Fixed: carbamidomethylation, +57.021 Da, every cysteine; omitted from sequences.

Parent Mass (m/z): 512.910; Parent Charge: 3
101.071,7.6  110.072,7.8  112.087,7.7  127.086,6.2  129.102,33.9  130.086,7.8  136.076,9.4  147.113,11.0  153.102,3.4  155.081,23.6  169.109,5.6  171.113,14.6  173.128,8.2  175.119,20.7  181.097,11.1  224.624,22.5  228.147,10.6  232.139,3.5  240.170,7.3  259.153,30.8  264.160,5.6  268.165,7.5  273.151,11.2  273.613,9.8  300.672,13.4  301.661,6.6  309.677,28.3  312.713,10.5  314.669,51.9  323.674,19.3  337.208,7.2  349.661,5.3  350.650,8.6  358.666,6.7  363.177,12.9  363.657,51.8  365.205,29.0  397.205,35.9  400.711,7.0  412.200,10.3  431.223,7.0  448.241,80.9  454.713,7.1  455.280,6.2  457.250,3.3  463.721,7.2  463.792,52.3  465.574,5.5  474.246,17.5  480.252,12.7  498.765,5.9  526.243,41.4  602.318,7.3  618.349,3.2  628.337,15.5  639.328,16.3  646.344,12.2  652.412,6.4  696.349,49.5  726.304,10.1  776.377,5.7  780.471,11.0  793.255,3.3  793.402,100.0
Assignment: KESSVPM(+15.99)CQGELR - 35%
Annotation: 314.669 [b6^2+]; 175.119 [y1]; 628.337 [b6]; 112.087 [R-NH3 immonium]; 101.071 [Q immonium]; 602.318 [y5]; 301.661 [y5^2+]; 457.250 [y4-NH3]

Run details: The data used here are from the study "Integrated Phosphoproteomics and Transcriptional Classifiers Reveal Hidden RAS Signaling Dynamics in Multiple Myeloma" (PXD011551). The analysed material came from Homo sapiens. Phosphoproteomics of human multiple myeloma cell lines to study RAS-related signaling. Here two lines, MM.1S and AMO-1, are profiled in three biological replicates each, label-free. Sample conditions: health: multiple myeloma; strain: MM.1S; extract: phosphopeptide enrichment (Fe3+-IMAC). Protease used: trypsin. Instrument: Q Exactive Plus; fragmentation: HCD.